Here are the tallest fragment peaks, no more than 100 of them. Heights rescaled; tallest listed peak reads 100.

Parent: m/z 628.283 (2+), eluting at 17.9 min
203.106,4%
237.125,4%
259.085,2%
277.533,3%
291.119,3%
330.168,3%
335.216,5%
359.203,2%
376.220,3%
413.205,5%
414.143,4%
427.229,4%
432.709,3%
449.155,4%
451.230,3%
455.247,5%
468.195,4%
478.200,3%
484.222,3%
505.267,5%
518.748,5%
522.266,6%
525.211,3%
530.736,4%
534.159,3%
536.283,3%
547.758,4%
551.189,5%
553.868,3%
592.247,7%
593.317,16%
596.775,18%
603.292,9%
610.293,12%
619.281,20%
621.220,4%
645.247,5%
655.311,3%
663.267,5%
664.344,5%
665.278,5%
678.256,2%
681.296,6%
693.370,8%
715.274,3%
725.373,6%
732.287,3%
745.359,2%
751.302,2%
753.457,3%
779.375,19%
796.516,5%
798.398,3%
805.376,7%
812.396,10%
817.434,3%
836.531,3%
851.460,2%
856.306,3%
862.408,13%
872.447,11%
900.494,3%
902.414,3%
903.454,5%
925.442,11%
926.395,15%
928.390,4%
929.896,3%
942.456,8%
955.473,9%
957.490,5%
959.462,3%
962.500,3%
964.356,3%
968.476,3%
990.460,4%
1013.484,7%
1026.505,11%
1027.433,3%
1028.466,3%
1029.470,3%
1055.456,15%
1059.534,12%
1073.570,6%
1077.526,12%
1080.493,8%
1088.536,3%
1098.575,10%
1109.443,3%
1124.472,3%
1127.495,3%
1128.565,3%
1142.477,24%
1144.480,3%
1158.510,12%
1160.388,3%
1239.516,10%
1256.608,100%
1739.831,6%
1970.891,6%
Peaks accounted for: 451.230 [y3 +FER], 522.266 [y4 +A], 664.344 [y6 +AA], 779.375 [y7 +D], 926.395 [y8 +M[+15.9949]], 1055.456 [y9 +E], 1142.477 [y10 +S], 330.168 [b3 +LSE], 663.267 [b6 +M[+15.9949]DA], 862.408 [y8-CH4SO], 1124.472 [y10-H2O], 413.205 [b4-CH4SO], 645.247 [b6-H2O], 619.281 [p-H2O 2+]
Candidates, best first:
1) LSEM[+15.9949]DAAAFER 0.99
Modifications: oxidation on M4
Chemical formula: C52H82N14O20S
Monoisotopic mass: 1254.5551 Da
Matched intensity: 21%
Bonds covered: 8 of 10
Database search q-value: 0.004
Residues the ladder does not order: F9-R11

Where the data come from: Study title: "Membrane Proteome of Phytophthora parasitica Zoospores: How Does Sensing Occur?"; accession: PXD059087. The sample originates from Phytophthora nicotianae. The study asks which membrane proteins of Phytophthora parasitica zoospores could mediate environmental sensing, and whether they are polarized between flagella and cell body. Flagella and cell bodies were separated by vortexing, enriched for membrane proteins, gel-fractionated into bands and analysed by label-free LC-MS/MS in four biological replicates per fraction. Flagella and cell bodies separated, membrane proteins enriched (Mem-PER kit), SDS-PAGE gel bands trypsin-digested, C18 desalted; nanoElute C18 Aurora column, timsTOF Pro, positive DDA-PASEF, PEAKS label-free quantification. The sample: material: zoospore cell body membrane fraction; time: zoospore stage; medium: V8 liquid medium, then 2% water agar for 7 days, zoospores released in water; extract: membrane-enriched (Mem-PER), SDS-PAGE gel band in-gel tryptic digest. The proteins were cleaved with trypsin. Data were collected on timsTOF Pro.